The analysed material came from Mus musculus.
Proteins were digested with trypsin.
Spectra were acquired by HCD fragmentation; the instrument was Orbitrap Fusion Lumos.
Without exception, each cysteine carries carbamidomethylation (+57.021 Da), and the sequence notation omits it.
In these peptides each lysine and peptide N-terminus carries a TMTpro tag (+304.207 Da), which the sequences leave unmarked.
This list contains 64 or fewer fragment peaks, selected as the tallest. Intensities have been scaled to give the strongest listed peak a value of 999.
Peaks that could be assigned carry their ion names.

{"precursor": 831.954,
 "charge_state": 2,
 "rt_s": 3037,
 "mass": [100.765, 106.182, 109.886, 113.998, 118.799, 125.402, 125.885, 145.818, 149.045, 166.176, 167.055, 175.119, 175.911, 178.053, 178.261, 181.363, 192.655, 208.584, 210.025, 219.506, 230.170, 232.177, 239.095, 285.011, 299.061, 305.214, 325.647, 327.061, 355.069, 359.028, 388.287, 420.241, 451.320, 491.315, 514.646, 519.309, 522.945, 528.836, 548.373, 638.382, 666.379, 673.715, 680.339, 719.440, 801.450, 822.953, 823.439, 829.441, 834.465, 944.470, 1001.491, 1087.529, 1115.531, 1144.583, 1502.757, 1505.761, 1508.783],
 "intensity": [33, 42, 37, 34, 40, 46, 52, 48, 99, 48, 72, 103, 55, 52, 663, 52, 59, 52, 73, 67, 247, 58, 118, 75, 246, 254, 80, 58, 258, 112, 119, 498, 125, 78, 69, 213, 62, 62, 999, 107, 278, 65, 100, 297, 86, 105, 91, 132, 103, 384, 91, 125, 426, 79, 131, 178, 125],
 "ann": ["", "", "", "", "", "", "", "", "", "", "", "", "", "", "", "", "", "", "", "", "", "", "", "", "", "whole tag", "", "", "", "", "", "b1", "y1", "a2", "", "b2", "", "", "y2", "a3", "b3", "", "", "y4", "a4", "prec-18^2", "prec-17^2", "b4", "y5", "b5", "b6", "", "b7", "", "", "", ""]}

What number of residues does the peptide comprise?
The peptide is 9 residues long.

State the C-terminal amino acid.
Lysine [K].

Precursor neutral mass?
A neutral mass of 1661.893 Da follows from (m/z − 1.00728) × 2.

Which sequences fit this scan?
DVFYDGNPK (confidence 99%)

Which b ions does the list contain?
b1, b2, b3, b4, b5, b6 and b7.

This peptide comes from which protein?
Protein adenylyltransferase SelO, mitochondrial (Selenoo, Q9DBC0), residues 230 to 238.

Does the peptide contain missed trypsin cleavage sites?
None.

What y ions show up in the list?
y1, y2, y4 and y5.